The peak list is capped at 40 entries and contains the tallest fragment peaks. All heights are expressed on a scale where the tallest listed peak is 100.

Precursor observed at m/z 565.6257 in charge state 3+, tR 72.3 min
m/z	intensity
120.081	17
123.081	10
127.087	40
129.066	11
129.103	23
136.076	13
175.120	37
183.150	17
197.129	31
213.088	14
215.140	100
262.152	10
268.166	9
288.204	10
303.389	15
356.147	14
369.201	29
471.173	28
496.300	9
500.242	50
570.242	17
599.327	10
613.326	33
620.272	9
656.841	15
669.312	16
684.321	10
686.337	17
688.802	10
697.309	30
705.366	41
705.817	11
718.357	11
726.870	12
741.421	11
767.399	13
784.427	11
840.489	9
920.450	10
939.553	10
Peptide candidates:
1. EIPDE(cam)DVVKIMGHR, speculative
2. EIPD(cam)EDVVKIMGHR, speculative
3. EIPDED(cam)VVKIMGHR, speculative
The doubt is over which residue is modified.
Fragment ions (first sequence): 175.120: y1+; 369.201: y3+; 500.242: y4+; 613.326: y5+; 741.421: y6+; 840.489: y7+; 939.553: y8+; 726.870: y12++; 718.357: y12-NH3++; 215.140: a2+

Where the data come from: The sample under study is from Methanococcus maripaludis. Conditions of this sample: strain: JJ (DSM 2067); genome: CP026606; material: cells; medium: McSe medium. Enzymatic digestion was performed using trypsin. Mass spectrometer: Q Exactive. Fragmentation method: HCD.